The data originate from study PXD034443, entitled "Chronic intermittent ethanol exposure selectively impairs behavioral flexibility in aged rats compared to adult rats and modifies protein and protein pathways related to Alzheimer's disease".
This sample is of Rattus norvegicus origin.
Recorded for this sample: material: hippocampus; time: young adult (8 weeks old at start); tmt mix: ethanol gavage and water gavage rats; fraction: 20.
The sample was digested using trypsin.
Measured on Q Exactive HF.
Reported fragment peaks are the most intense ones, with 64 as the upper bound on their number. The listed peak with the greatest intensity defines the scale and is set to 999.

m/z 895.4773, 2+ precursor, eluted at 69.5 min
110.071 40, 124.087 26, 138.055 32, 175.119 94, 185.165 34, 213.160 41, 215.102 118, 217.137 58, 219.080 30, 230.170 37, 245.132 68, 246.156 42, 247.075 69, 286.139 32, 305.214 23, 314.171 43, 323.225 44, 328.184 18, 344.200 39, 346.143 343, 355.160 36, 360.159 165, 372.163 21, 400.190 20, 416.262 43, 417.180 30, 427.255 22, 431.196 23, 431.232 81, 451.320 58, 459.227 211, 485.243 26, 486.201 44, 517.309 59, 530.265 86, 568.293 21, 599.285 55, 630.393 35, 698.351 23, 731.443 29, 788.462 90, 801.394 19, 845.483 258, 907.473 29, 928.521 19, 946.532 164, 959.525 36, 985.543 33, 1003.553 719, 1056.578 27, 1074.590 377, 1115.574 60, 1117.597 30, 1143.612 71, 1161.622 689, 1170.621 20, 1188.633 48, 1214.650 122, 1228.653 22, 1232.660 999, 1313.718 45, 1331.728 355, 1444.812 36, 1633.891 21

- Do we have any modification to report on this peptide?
  No modification to report.

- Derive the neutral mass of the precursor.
  1788.940 Da. Working: subtract the proton mass 1.00728 from the m/z, then multiply by 2.

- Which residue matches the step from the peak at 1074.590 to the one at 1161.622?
  The separation is 87.032, consistent with serine (S) at residue mass 87.032.

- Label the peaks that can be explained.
  y1 +R = 175.119, y2 +A = 246.156, y4 +GI = 416.262, y5 +T = 517.309, y6 +I = 630.393, y7 +T = 731.443, y8 +G = 788.462, y9 +G = 845.483, y10 +T = 946.532, y11 +G = 1003.553, y12 +A = 1074.590, y13 +S = 1161.622, y14 +A = 1232.660, y15 +V = 1331.728, y16 +L = 1444.812, b2 +VD = 215.102, b3 +M = 346.143, b4 +L = 459.227, y10-H2O = 928.521, y11-H2O = 985.543, y12-H2O = 1056.578, y13-H2O = 1143.612, y14-H2O = 1214.650, y15-H2O = 1313.718, b7-H2O = 698.351, a4 = 431.232, internal-LV-CO = 185.165, internal-LV = 213.160, internal-ML-CO = 217.137, internal-DM-CO = 219.080, internal-ML = 245.132, internal-DM = 247.075, internal-MLV = 344.200, internal-DML = 360.159

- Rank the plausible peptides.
  - VDMLVASAGTGGTITGIAR (99%)

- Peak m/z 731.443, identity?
  At m/z 731.443: y7, corresponding to the last 7 residues (TITGIAR), charge 1+.

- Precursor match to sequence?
  m/z (calc) = 895.4775; error = -0.2 ppm.